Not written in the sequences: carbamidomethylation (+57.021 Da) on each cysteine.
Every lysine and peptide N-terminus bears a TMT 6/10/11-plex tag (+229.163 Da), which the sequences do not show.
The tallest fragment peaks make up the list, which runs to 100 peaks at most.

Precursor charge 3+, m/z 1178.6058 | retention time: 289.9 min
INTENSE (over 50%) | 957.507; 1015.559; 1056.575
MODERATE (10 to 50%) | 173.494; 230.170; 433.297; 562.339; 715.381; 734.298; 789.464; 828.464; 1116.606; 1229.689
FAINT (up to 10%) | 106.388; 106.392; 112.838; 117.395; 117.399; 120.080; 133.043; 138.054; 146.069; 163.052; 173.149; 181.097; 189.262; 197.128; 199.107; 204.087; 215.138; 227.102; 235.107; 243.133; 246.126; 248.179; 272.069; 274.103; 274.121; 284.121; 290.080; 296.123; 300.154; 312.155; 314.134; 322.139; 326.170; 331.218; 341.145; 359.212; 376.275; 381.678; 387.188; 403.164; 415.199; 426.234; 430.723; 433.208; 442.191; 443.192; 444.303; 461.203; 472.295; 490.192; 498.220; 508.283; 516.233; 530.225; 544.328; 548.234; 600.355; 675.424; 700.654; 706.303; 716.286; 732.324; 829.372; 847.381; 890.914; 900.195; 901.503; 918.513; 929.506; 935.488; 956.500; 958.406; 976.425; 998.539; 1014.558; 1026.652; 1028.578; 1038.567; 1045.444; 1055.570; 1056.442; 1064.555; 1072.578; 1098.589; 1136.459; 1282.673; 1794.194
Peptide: ELQDIEVPESFSGELECIITPENIEGK [secure, 99%]
Modifications: only the fixed ones
Molecular formula: C149[13C]8H251N33[15N]2O54S
Calculated mass: 3532.7900 Da
Precursor mass error: +1.6 ppm
Matched intensity: 79%
Cleavages seen: 17 of 26
Neutral mass: 3532.796 Da
Order not fixed by the main ion series: P8-E9, S10-I18
Peak identities:
y1: 376.275
y2: 433.297
y3: 562.339
y4: 675.424
y5: 789.464
y6: 918.513
y7: 1015.559
y7 2+: 508.283
y8: 1116.606
y9: 1229.689
b1: 359.212
b2: 472.295
b3: 600.355
b4: 715.381
b5: 828.464
b6: 957.507
b7: 1056.575
b9: 1282.673
y3-H2O: 544.328
y7-NH3: 998.539
y8-H2O: 1098.589
b7-H2O: 1038.567
a1: 331.218
a2: 444.303
a6: 929.506
a7: 1028.578
int TP-H2O: 181.097
int VP: 197.128
int TP: 199.107
int IT: 215.138
int PE: 227.102
int SF: 235.107
int IE: 243.133
int CI-CO: 246.126
int EC-H2O: 272.069
int SGE: 274.103
int CI: 274.121
int EC: 290.080
int PES-H2O: 296.123
int GEL: 300.154
int PES: 314.134
int SFS: 322.139
int EVP: 326.170
int PEN: 341.145
int SGEL: 387.188
int LEC: 403.164
int TPEN: 442.191
int PESF: 461.203
int PESFS: 548.234
imm(F): 120.080
imm(C(cam)): 133.043
cleaved tag: 230.170

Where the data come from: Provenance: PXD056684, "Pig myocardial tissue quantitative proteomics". The biological source of the sample is Sus scrofa domesticus. The proteins were cleaved with trypsin. The spectra come from Orbitrap Fusion, and fragmentation was by HCD.